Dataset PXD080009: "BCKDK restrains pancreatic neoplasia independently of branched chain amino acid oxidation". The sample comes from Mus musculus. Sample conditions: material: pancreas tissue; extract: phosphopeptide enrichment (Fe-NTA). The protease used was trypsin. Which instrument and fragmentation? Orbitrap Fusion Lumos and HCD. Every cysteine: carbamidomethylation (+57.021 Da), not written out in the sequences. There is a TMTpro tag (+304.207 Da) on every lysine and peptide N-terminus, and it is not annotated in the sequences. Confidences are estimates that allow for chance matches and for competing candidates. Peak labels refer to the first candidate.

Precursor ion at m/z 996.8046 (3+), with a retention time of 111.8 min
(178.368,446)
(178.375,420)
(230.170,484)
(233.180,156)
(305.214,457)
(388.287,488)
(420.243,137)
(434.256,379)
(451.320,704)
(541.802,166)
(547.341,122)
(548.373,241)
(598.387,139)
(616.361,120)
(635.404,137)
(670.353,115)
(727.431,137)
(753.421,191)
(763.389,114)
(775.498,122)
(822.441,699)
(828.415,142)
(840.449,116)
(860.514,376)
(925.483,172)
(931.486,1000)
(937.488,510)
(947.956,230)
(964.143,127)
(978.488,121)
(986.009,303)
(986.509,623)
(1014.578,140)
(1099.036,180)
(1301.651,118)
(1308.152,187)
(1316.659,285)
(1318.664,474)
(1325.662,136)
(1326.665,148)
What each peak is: 451.32 = y1; 598.39 = y2; 727.43 = y3; 1014.58 = y6; 937.49 = y13++; 986.01 = y14++; 434.26 = b1; 547.34 = b2; 616.36 = b3-H3PO4; 753.42 = b4-H3PO4; 964.14 = p-H3PO4+++; 305.21 = cleaved tag; 986.51 = y14++ iso1
Potential peptides: {"ELS(+79.97)HS(+79.97)PPRENSFESSLEFK": "65%", "ELSHS(+79.97)PPRENS(+79.97)FESSLEFK": "25%", "ELS(+79.97)HSPPRENS(+79.97)FESSLEFK": "5%"}
The peaks do not settle the modification site.
Protein's organism: Mus musculus